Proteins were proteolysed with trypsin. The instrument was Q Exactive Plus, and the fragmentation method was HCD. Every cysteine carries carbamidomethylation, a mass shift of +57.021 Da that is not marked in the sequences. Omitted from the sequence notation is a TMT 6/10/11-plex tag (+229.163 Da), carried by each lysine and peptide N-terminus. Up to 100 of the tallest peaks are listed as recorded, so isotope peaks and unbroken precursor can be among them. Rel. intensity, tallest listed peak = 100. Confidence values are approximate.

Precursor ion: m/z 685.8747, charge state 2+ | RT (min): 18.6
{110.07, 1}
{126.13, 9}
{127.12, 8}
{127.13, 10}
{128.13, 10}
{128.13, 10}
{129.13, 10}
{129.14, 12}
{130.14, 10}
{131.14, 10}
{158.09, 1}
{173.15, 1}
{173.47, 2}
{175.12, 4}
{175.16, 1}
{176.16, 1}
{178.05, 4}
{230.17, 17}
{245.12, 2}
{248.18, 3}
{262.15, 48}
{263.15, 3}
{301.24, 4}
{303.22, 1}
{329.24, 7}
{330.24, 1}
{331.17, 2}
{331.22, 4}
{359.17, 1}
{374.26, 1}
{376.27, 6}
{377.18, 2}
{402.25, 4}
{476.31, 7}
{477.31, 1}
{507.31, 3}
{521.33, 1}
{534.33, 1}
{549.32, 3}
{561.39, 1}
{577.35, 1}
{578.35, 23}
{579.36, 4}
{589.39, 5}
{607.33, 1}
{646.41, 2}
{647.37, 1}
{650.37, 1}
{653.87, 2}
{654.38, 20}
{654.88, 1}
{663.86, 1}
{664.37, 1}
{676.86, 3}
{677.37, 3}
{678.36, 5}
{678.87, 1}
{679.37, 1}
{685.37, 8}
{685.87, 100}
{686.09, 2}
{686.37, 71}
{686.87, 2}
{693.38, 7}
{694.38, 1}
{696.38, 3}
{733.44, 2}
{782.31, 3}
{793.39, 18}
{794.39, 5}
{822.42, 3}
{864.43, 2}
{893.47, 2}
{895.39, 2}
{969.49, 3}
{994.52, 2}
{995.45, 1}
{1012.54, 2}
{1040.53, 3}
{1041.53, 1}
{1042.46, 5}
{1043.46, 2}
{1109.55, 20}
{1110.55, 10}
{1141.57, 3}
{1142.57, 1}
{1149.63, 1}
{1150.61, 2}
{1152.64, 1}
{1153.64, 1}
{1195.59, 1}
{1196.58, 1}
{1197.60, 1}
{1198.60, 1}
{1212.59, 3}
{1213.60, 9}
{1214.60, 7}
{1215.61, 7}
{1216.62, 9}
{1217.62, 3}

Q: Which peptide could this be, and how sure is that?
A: TAFEN(+0.98)AMK (0.99)

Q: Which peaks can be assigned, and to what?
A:
| m/z | ion |
|---|---|
| 685.87 | p^2 |
| 686.37 | p^2 M+1 |
| 578.35 | y3 |
| 793.39 | b5 |
| 230.17 | tag ion |
| 129.14 | reporter |
| 130.14 | reporter |
| 128.13 | reporter |
| 127.13 | reporter |
| 128.13 | reporter |
| 131.14 | reporter |
| 129.13 | reporter |
| 126.13 | reporter |
| 127.12 | reporter |
| 693.38 | y4 |
| 376.27 | y1 |
| 678.36 | b4 |
| 794.39 | b5 M+1 |
| 331.22 | b1 |
| 402.25 | b2 |
| 579.36 | y3 M+1 |
| 1040.53 | y7 |
| 676.86 | p-H2O^2 |
| 549.32 | b3 |
| 822.42 | y5 |
| 507.31 | y2 |
| 969.49 | y6 |
| 677.37 | p-H2O^2 M+1 |
| 864.43 | b6 |
| 1041.53 | y7 M+1 |
| 303.22 | a1 |
| 650.37 | a4 |
| 694.38 | y4 M+1 |
| 679.37 | b4 M+1 |
| 521.33 | a3 |
| 374.26 | a2 |